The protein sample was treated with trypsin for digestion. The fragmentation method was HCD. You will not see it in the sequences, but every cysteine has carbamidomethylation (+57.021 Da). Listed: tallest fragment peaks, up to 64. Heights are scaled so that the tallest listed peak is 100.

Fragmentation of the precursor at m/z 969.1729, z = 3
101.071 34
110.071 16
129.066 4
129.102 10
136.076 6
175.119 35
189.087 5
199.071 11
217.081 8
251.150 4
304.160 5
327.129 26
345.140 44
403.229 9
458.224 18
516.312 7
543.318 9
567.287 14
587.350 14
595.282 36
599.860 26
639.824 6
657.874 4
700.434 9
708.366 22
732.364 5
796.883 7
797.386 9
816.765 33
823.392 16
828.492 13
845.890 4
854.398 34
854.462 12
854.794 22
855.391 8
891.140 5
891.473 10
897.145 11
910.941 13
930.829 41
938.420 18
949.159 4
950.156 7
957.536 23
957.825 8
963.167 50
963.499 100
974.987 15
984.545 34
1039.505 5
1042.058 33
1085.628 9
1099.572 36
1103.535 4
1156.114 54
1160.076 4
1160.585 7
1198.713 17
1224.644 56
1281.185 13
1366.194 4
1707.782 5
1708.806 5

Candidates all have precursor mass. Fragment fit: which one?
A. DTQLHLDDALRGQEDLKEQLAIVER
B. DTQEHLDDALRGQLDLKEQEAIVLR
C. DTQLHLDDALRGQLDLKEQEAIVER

(A)

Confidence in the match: 99%
Explained peaks: {"101.071": "Imm-Q", "110.071": "Imm-H", "175.119": "y(1)", "189.087": "a(2)", "199.071": "b(2)-H2O", "217.081": "b(2)", "251.150": "int LH", "304.160": "y(2)", "327.129": "b(3)-H2O", "345.140": "b(3)", "403.229": "y(3)", "458.224": "b(4)", "516.312": "y(4)", "543.318": "y(9)^2", "567.287": "a(5)", "587.350": "y(5)", "595.282": "b(5)", "599.860": "y(10)^2", "639.824": "b(11)^2", "700.434": "y(6)", "708.366": "b(6)", "732.364": "b(13)^2", "796.883": "b(14)^2", "797.386": "b(14)^2+i", "823.392": "b(7)", "828.492": "y(7)", "845.890": "b(15)-NH3^2", "854.398": "b(15)^2", "854.462": "y(22)^3", "854.794": "y(22)^3+i", "897.145": "y(23)^3", "910.941": "b(16)^2", "930.829": "y(24)^3", "938.420": "b(8)", "957.536": "y(8)", "963.167": "p-H2O^3", "963.499": "p-NH3^3", "974.987": "b(17)^2", "984.545": "y(17)^2", "1039.505": "b(18)^2", "1042.058": "y(18)^2", "1085.628": "y(9)", "1099.572": "y(19)^2", "1103.535": "b(19)^2", "1156.114": "y(20)^2", "1160.076": "b(20)^2", "1160.585": "b(20)^2+i", "1198.713": "y(10)", "1224.644": "y(21)^2", "1281.185": "y(22)^2", "1366.194": "b(24)^2", "1707.782": "b(15)"}